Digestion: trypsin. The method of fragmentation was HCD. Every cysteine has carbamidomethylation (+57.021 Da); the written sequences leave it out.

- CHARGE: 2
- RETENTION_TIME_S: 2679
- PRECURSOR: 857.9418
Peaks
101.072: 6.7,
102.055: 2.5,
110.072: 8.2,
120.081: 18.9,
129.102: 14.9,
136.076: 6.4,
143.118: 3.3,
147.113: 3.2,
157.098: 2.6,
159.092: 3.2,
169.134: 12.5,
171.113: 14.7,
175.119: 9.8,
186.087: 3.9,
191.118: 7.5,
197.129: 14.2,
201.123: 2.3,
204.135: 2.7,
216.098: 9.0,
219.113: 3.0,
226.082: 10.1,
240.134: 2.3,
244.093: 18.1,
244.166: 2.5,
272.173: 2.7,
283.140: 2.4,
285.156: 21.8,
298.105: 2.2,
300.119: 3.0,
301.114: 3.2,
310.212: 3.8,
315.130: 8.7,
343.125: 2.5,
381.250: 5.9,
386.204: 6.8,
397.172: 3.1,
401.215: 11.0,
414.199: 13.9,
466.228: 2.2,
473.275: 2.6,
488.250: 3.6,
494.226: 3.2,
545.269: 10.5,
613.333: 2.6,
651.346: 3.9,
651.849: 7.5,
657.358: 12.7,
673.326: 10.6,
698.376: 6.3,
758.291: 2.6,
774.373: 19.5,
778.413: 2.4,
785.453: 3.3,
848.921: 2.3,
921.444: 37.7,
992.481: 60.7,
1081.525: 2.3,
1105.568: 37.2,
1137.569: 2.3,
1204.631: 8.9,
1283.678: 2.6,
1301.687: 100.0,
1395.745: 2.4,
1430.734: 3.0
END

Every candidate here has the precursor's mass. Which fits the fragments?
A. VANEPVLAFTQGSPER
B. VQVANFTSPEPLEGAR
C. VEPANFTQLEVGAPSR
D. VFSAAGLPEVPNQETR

Answer: A
b and y ions that find a matching peak: 16 for A, 2 for B, 2 for C and 1 for D.

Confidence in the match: 0.99
Peak labels: 101.072 -> imm Q; 102.055 -> imm E; 120.081 -> imm F; 143.118 -> a2; 169.134 -> int(PV-CO); 171.113 -> b2; 175.119 -> y1; 186.087 -> int(AN); 191.118 -> int(AF-CO); 197.129 -> int(PV); 216.098 -> int(NE-CO); 219.113 -> int(AF); 226.082 -> int(NE-H2O); 244.093 -> int(NE); 285.156 -> b3; 310.212 -> int(PVL); 315.130 -> int(ANE); 381.250 -> int(PVLA); 386.204 -> a4; 397.172 -> b4-NH3; 401.215 -> y3; 414.199 -> b4; 488.250 -> y4; 494.226 -> b5-NH3; 545.269 -> y5; 651.346 -> y12++; 673.326 -> y6; 774.373 -> y7; 921.444 -> y8; 992.481 -> y9; 1105.568 -> y10; 1204.631 -> y11; 1283.678 -> y12-H2O; 1301.687 -> y12; 1430.734 -> y13